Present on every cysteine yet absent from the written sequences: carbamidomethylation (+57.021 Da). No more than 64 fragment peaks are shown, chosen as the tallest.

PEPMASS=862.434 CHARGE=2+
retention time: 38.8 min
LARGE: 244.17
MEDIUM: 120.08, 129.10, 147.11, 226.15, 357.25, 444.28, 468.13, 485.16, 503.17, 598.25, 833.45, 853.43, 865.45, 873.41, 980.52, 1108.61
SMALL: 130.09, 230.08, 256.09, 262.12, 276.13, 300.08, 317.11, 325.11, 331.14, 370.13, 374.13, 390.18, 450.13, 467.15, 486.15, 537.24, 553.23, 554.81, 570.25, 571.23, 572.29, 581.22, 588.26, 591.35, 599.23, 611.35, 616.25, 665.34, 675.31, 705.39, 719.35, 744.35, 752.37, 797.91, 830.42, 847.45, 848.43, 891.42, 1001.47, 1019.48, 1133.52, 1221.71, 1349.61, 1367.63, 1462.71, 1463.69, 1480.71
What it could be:
#1 EGSNDLKFQNFSLPK (0.99)
Mods: none | Molecular formula: C77H118N20O25 | Bonds covered: 11 of 14 | Precursor neutral mass: 1722.853 Da | Residues the ladder does not order: G2-D5
Fragment matches:
* 120.08 = Imm-F
* 129.10 = y1-H2O
* 130.09 = y1-NH3
* 147.11 = y1
* 226.15 = y2-H2O
* 230.08 = internal-ND
* 244.17 = y2
* 256.09 = b3-H2O
* 262.12 = internal-NF
* 276.13 = internal-FQ
* 317.11 = internal-SND
* 357.25 = y3
* 370.13 = b4-H2O
* 374.13 = internal-GSND
* 390.18 = internal-FQN
* 444.28 = y4
* 485.16 = b5-H2O
* 503.17 = b5
* 537.24 = internal-FQNF
* 554.81 = y9++
* 588.26 = a6
* 591.35 = y5
* 598.25 = b6-H2O
* 599.23 = b6-NH3
* 611.35 = y10++
* 616.25 = b6
* 675.31 = b12-H2O++
* 705.39 = y6
* 744.35 = b7
* 797.91 = y14++
* 833.45 = y7
* 853.43 = prec-H2O++
* 873.41 = b8-H2O
* 891.42 = b8
* 980.52 = y8
* 1001.47 = b9-H2O
* 1019.48 = b9
* 1108.61 = y9
* 1133.52 = b10
* 1221.71 = y10
* 1349.61 = b12-H2O
* 1367.63 = b12
* 1462.71 = b13-H2O
* 1463.69 = b13-NH3
* 1480.71 = b13

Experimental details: Recorded for this sample: run type: standard. Frag. method: HCD. No biological sample was used; the peptides were synthesised.